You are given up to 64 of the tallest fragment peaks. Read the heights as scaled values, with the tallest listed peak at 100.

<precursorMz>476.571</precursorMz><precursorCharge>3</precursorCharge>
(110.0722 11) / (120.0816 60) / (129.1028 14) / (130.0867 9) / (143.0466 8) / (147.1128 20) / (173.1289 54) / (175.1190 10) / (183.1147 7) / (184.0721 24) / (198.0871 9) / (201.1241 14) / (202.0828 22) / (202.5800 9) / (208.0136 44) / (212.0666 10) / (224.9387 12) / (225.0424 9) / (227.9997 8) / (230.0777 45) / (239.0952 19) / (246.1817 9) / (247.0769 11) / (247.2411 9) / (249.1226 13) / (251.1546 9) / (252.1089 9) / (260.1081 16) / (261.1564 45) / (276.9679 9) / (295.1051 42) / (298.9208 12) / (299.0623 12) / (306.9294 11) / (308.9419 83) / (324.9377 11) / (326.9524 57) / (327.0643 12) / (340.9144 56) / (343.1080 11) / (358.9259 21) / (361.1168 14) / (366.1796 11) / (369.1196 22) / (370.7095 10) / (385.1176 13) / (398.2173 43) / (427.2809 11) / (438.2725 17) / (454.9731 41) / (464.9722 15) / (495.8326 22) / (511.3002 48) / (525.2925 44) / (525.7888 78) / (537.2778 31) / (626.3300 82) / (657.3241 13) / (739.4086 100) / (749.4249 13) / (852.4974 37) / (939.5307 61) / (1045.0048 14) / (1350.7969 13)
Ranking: {"NDMQSILDLHNK": "high"}
Modified residues: none; Calculated mass: 1426.6875 Da; Explained intensity: 51%; Bonds covered: 11 of 11; Protein match: Cysteine-rich secretory protein LCCL domain-containing 1 (CRISPLD1, Q9H336); Location: 60-71; Taxon: Homo sapiens; Neutral mass: 1426.691 Da
What each peak is:
147.1128,y1+
261.1564,y2+
398.2173,y3+
511.3002,y4+
626.3300,y5+
739.4086,y6+
852.4974,y7+
939.5307,y8+
657.3241,y11++
230.0777,b2+
361.1168,b3+
129.1028,y1-H2O+
130.0867,y1-NH3+
525.2925,y9-H2O++
525.7888,y9-NH3++
212.0666,b2-H2O+
343.1080,b3-H2O+
202.0828,a2+
173.1289,int SI-CO
183.1147,int SI-H2O
201.1241,int SI
247.0769,int DM
252.1089,int HN
260.1081,int MQ
366.1796,int DLH
110.0722,immonium H

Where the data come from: The sample is from Homo sapiens. Fragmentation: HCD.